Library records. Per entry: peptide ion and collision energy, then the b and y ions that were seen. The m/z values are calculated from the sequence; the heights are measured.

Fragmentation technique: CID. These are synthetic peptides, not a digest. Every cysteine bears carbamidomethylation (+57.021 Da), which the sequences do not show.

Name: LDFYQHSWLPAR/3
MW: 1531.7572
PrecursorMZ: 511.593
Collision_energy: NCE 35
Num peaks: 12
229.118 36 b2
343.209 48 y3
376.187 8 b3
433.735 16 y7++
456.293 16 y4
497.764 20 y8++
579.296 28 y9++
595.785 24 b9++
642.372 4 y5
644.311 24 b10++
710.344 100 y11++
729.404 4 y6

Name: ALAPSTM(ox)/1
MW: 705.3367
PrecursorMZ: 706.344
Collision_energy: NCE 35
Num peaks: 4
267.101 4 y2
451.186 100 y4
522.223 19 y5
541.298 7 b6

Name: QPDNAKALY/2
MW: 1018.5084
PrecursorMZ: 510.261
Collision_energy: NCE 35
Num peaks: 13
182.081 100 y1
283.171 4 y5++
295.165 32 y2
366.202 11 y3
397.706 7 y7++
419.725 29 b8++
494.297 57 y4
565.334 18 y5
654.321 4 b6
679.377 7 y6
725.358 4 b7
794.404 7 y7
838.442 18 b8

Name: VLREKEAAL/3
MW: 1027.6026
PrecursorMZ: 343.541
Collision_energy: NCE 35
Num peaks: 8
132.102 9 y1
185.134 3 b3++
213.160 2 b2
313.703 1 b5++
408.732 8 y7++
413.743 3 b7++
449.261 100 b8++
465.274 17 y8++

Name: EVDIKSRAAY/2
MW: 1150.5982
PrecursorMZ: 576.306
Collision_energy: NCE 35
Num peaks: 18
182.081 18 y1
229.118 43 b2
293.166 14 b5++
344.145 6 b3
348.195 3 y6++
404.737 18 y7++
414.732 2 b7++
450.251 2 b8++
457.229 16 b4
462.251 26 y8++
480.257 3 y4
485.769 54 b9++
511.785 11 y9++
567.289 100 y5
695.383 53 y6
808.468 10 y7
923.495 51 y8
970.532 65 b9

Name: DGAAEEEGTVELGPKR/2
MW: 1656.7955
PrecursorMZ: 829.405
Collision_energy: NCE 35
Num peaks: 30
244.093 2 b3
315.130 1 b4
400.267 6 y3
444.173 2 b5
457.288 21 y4
543.301 2 y10++
570.372 26 y5
573.215 6 b6
607.822 4 y11++
672.344 11 y12++
699.415 26 y6
702.258 7 b7
707.862 13 y13++
742.349 3 b15++
743.381 10 y14++
759.279 6 b8
771.892 100 y15++
798.483 30 y7
860.327 2 b9
899.531 9 y8
956.552 39 y9
959.395 5 b10
1085.595 30 y10
1088.438 7 b11
1201.522 4 b12
1214.638 21 y11
1258.543 2 b13
1343.680 7 y12
1414.717 2 y13
1483.691 2 b15

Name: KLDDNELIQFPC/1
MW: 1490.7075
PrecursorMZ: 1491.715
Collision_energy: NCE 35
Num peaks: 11
472.240 2 b4
551.228 1 y4
586.283 1 b5
715.326 3 b6
828.410 8 b7
906.439 2 y7
941.494 29 b8
1020.482 2 y8
1069.552 25 b9
1216.621 100 b10
1313.674 5 b11

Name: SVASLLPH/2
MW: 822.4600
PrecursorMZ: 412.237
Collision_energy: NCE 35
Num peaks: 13
156.077 1 y1
187.108 36 b2
253.130 6 y2
258.145 9 b3
319.187 4 y6++
345.177 5 b4
366.214 18 y3
368.721 1 y7++
458.261 8 b5
479.298 8 y4
566.330 19 y5
571.345 4 b6
637.367 100 y6

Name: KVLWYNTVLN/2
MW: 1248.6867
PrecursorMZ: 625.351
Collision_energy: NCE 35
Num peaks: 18
228.171 2 b2
246.145 30 y2
341.255 16 b3
345.213 3 y3
446.261 6 y4
453.248 2 b7++
502.782 12 b8++
527.334 42 b4
559.324 32 b9++
560.304 17 y5
690.397 26 b5
723.367 35 y6
804.440 8 b6
905.488 12 b7
909.446 28 y7
1004.556 100 b8
1022.531 8 y8
1117.641 95 b9

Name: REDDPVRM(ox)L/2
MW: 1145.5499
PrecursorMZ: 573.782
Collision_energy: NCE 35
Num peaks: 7
401.178 16 b3
435.238 5 y3
508.235 3 b8++
516.205 100 b4
631.360 78 y5
712.326 2 b6
746.387 8 y6

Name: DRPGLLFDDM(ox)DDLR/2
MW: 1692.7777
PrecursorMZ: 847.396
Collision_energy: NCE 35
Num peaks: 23
272.135 4 b2
288.203 76 y2
403.230 15 y3
518.257 1 y4
539.294 2 b5
652.378 3 b6
665.292 24 y5
711.832 5 y12++
760.340 2 b13++
780.319 36 y6
789.883 100 y13++
799.446 12 b7
895.346 2 y7
914.473 62 b8
1029.500 50 b9
1042.415 4 y8
1155.499 4 y9
1176.535 2 b10
1291.562 26 b11
1325.604 7 y11
1406.589 77 b12
1422.657 11 y12
1519.673 3 b13